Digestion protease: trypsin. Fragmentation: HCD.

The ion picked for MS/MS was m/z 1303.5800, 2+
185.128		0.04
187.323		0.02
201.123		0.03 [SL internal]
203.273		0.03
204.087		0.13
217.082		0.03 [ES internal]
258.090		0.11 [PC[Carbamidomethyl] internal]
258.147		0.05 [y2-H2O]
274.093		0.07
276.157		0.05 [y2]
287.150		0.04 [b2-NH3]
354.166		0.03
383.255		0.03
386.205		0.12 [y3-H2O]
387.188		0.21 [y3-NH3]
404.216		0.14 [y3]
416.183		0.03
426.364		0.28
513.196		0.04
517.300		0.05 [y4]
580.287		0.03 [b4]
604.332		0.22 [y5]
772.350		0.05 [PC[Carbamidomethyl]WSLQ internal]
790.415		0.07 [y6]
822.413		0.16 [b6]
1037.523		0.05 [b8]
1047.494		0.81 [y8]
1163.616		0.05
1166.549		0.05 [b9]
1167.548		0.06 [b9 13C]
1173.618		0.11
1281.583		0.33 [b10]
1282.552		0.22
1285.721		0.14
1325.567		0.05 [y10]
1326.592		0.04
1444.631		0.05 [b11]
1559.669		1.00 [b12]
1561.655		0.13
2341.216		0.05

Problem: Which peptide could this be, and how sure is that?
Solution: FREFLESQEDYDPC[Carbamidomethyl]WSLQEK - 99%